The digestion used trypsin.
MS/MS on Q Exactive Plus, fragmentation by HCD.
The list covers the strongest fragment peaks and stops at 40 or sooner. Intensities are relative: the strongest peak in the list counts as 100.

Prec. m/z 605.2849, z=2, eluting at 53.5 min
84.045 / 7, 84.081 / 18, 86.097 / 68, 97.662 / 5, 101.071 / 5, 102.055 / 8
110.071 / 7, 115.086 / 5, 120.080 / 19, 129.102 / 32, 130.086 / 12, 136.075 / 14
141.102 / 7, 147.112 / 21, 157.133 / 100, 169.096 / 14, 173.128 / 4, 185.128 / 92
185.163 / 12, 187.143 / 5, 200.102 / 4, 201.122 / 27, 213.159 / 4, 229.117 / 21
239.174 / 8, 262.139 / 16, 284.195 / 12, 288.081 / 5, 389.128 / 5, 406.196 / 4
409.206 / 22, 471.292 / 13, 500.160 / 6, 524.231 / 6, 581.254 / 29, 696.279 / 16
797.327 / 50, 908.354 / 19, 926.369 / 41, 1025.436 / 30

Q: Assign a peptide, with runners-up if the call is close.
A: ALVETDGDFDK, 0.99

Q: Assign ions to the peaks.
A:
157.13 → a2
185.13 → b2
86.10 → imm. L/I
797.33 → y7
926.37 → y8
129.10 → y1-H2O
1025.44 → y9
581.25 → y5
201.12 → int VE-CO
409.21 → y3
229.12 → int VE
147.11 → y1
908.35 → y8-H2O
120.08 → imm. F
84.08 → imm. K-NH3
696.28 → y6
262.14 → y2
185.16 → int LV-CO
130.09 → y1-NH3
284.20 → b3
102.06 → imm. E
84.05 → imm. E-H2O
524.23 → y4
389.13 → int TDGD
288.08 → int DGD
213.16 → int LV

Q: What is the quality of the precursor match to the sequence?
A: We calculate m/z 605.2853, so the error is -0.7 ppm.

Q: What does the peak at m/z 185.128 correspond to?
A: mz=185.128; ion=b2; description=the first 2 residues (AL), charge 1+

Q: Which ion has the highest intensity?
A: Ion a2 is the peak at m/z 157.133: the first 2 residues (AL), charge 1+, minus CO.

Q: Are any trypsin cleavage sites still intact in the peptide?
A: None present.